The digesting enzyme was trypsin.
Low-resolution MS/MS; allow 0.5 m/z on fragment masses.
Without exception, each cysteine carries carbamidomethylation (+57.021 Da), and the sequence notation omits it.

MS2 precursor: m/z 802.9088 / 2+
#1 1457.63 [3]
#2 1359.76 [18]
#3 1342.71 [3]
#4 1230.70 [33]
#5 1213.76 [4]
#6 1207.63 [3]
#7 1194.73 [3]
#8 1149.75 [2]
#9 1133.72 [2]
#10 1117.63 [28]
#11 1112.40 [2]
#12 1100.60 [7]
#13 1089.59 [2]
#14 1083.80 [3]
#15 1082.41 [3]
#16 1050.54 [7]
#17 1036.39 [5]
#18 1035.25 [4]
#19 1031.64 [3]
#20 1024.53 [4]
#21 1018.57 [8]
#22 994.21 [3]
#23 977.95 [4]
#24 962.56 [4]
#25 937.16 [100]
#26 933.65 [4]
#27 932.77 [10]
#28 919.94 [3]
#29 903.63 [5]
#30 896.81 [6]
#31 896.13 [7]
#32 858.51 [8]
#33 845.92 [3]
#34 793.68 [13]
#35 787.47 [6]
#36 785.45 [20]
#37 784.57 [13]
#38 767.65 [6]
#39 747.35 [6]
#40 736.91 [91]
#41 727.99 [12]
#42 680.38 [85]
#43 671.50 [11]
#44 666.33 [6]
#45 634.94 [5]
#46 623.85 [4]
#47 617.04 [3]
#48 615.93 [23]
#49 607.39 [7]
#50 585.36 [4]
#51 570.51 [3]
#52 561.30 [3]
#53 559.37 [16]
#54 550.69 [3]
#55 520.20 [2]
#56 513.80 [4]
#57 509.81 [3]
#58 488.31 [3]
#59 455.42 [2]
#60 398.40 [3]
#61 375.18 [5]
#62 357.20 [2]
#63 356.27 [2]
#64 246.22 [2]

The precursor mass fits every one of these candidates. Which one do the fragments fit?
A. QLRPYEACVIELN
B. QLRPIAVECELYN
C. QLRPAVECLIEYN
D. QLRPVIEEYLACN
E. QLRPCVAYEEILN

A = QLRPYEACVIELN.

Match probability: 0.99
Peaks accounted for:
246.22: y2
375.18: y3
488.31: y4
747.35: y6
1207.63: y10
398.40: b3
787.47: b6
858.51: b7
1018.57: b8
1117.63: b9
559.37: b9++
1230.70: b10
615.93: b10++
1359.76: b11
680.38: b11++
736.91: b12++
1100.60: b9-NH3
1213.76: b10-NH3
1342.71: b11-NH3
671.50: b11-H2O++
727.99: b12-H2O++
1089.59: a9
793.68: p-H2O++